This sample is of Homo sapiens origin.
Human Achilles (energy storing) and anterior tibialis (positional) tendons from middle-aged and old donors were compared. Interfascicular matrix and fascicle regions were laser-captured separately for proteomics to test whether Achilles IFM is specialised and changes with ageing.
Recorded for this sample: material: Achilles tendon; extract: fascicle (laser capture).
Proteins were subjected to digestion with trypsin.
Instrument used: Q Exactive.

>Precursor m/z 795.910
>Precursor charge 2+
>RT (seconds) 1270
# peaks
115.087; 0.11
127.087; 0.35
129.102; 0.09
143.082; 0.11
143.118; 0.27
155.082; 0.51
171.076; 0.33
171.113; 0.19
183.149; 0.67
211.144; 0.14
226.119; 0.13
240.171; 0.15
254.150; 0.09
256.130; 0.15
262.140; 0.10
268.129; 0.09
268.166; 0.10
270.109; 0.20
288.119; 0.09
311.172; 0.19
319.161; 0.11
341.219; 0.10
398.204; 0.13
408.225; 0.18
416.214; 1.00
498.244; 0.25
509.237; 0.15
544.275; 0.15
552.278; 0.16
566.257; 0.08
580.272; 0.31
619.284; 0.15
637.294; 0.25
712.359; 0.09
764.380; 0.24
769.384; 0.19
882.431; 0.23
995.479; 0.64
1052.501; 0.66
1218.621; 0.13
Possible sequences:
1. GLTGPIGP(+15.99)P(+15.99)GPAGAPGDK [90%]
Mods: oxidation on P8 and oxidation on P9 | Elemental formula: C69H111N19O24 | Explained intensity: 81% | Order not shown by the fragments: G1-L2, T3-I6, P11-A12, G13-A14, D17-K18
Peak labels:
- int. GP-CO, 127.087
- y1-H2O, 129.102
- int. GP(+15.99)-CO, 143.082
- a2, 143.118
- int. GP, 155.082
- int. GP(+15.99), 171.076
- b2, 171.113
- int. PI-CO, 183.149
- int. PI, 211.144
- int. GPA, 226.119
- b3-H2O, 254.150
- int. TGP, 256.130
- y2, 262.140
- int. P(+15.99)GP, 268.129
- int. GPI, 268.166
- int. PGD, 270.109
- b4-H2O, 311.172
- y3, 319.161
- y4-H2O, 398.204
- b5-H2O, 408.225
- y4, 416.214
- y11 2+, 498.244
- int. P(+15.99)P(+15.99)GPAG, 509.237
- y6, 544.275
- y8, 712.359
- y9, 769.384
- y10, 882.431
- y11, 995.479
- y12, 1052.501